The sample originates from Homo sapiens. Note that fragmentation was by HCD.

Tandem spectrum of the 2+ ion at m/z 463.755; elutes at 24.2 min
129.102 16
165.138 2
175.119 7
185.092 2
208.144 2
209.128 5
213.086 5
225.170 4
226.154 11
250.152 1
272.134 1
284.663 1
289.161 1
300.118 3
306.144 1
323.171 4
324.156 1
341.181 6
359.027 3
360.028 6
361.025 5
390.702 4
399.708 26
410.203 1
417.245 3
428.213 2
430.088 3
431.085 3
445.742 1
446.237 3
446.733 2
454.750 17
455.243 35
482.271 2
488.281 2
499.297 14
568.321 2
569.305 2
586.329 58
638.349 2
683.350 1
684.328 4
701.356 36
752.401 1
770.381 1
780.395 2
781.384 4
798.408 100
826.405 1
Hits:
- KPDSPLNR - near certain, 99%
Chemical formula: C39H67N13O13 | Calculated monoisotopic mass: 925.4981 Da | Bonds covered: 6 of 7 | Neutral mass: 925.495 Da
Peak assignments:
- 798.408: y7
- 586.329: y5
- 701.356: y6
- 455.243: p-NH3(2+)
- 399.708: y7(2+)
- 454.750: p-H2O(2+)
- 499.297: y4
- 226.154: b2
- 175.119: y1
- 341.181: b3
- 209.128: b2-NH3
- 213.086: int. PD
- 323.171: b3-H2O
- 390.702: y7-H2O(2+)
- 684.328: y6-NH3
- 781.384: y7-NH3
- 300.118: int. PDS
- 568.321: y5-H2O
- 185.092: int. SP
- 208.144: b2-H2O
- 428.213: b4
- 569.305: y5-NH3
- 638.349: b6
- 482.271: y4-NH3
- 780.395: y7-H2O
- 272.134: y2-NH3
- 250.152: y4(2+)
- 284.663: y5-H2O(2+)
- 410.203: b4-H2O
- 289.161: y2
- 324.156: b3-NH3
- 683.350: y6-H2O